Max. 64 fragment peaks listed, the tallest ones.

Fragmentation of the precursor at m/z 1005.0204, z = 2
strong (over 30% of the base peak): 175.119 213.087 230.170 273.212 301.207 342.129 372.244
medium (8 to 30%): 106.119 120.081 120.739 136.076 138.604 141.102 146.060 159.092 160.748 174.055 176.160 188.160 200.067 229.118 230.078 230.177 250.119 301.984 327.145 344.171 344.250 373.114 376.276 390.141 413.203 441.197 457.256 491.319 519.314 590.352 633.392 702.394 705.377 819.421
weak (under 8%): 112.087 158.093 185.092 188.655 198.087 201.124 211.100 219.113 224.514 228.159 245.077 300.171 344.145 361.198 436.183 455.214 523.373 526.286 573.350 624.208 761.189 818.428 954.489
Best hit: (tmt)-AAFADNYLPDEVLWR
Assignment confidence: confident, 99%
Elemental formula: C91[13C]4H138N21[15N]O26
Error: +0.3 ppm
Backbone bonds with an ion: 10 of 14
Protein match: Asparagine synthetase [glutamine-hydrolyzing] (AsnS, Q7KTW9)
Stretches of unproven order: Y7-D10, V12-L13
Ion assignments: 112.087 imm. R-NH3 | 120.081 imm. F | 136.076 imm. Y | 158.093 y1-NH3 | 159.092 imm. W | 175.119 y1 | 230.170 intact tag | 273.212 a1 | 301.207 b1 | 342.129 internal PDE | 344.145 internal DEV | 344.171 y2-NH3 | 344.250 a2 | 361.198 y2 | 372.244 b2 | 441.197 internal PDEV | 455.214 internal LPDE | 457.256 y3-NH3 | 491.319 a3 | 519.314 b3 | 573.350 y4 | 590.352 b4 | 702.394 y5 | 705.377 b5 | 819.421 b6

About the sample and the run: Organism of origin: Drosophila melanogaster. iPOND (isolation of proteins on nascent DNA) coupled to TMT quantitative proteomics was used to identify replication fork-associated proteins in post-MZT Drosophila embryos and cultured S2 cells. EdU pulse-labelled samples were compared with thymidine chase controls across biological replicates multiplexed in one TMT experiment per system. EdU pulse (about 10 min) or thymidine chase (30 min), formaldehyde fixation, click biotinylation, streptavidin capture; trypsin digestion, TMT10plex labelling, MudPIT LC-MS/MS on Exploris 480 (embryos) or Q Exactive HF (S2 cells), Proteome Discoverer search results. Sample details: material: whole embryos; time: 3-5 h after egg laying (post-MZT); extract: iPOND streptavidin pull-down of EdU-labelled nascent chromatin; multiplexed conditions: EdU pulse and thymidine chase replicates. Enzyme: trypsin. Peptide fragmentation: HCD.